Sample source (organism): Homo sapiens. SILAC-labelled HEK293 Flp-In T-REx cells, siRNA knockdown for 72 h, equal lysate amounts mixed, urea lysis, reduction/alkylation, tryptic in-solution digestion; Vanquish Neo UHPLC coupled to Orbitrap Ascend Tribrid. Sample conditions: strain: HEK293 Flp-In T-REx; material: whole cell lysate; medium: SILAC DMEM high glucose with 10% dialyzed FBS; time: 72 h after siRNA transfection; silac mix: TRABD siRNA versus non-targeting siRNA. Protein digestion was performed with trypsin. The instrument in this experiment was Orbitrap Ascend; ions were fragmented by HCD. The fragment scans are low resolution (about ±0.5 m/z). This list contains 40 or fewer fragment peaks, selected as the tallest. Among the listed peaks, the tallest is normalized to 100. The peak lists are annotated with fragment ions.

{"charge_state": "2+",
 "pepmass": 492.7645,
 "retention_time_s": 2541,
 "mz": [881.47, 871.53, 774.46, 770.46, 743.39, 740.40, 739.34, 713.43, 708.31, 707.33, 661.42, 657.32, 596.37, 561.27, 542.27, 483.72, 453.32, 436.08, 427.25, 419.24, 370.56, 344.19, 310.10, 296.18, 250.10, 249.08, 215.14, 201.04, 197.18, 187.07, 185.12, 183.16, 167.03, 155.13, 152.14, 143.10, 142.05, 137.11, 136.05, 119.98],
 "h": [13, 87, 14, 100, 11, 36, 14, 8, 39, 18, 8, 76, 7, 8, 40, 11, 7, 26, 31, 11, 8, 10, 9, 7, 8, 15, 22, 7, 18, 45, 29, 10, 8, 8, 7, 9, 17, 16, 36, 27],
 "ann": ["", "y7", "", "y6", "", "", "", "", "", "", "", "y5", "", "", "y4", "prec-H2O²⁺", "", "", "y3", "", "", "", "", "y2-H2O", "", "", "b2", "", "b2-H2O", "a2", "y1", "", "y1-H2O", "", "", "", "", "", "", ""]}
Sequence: LTLDDIER[Label:13C(6)15N(4)]
ID confidence: very strong, 99%
Calculated monoisotopic mass: 983.5163 Da
Error: -1.9 ppm
Explained intensity: 54%
Cleavages seen: 6 of 7
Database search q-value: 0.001
Order not shown by the fragments: I6-E7